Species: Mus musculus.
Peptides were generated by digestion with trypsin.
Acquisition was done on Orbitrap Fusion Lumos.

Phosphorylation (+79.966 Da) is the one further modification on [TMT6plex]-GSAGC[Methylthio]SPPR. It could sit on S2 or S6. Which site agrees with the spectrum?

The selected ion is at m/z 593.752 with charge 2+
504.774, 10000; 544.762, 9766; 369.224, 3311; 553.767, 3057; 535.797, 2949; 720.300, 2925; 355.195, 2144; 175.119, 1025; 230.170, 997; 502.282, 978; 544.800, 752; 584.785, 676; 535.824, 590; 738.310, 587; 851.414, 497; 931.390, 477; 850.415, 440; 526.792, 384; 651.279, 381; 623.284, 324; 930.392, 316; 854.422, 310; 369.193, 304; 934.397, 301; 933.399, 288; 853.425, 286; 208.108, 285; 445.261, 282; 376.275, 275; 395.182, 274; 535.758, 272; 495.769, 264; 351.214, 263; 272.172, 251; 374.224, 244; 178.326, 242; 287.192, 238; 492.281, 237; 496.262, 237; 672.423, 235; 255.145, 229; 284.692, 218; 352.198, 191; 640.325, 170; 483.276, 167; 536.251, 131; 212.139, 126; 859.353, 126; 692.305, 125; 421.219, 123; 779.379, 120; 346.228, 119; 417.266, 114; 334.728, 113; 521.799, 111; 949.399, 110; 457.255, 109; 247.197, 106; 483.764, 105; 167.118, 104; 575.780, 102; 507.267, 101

A modification at S6 accounts for b3 at 445.261, b4 at 502.282 and b5 at 651.279, whereas one at S2 does not. The site of modification is S6; the peptide is [TMT6plex]-GSAGC[Methylthio]S[Phospho]PPR.

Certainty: 99%
Fragment assignments: precursor-H3PO4^2 = 544.762 | y3 = 369.224 | b6-H3PO4 = 720.300 | y1 = 175.119 | intact tag = 230.170 | b4 = 502.282 | b5 = 651.279 | a5 = 623.284 | b3 = 445.261 | y3-H2O = 351.214 | y2 = 272.172 | b2 = 374.224 | b1 = 287.192 | y2-NH3 = 255.145 | y3-NH3 = 352.198 | a2 = 346.228 | a3 = 417.266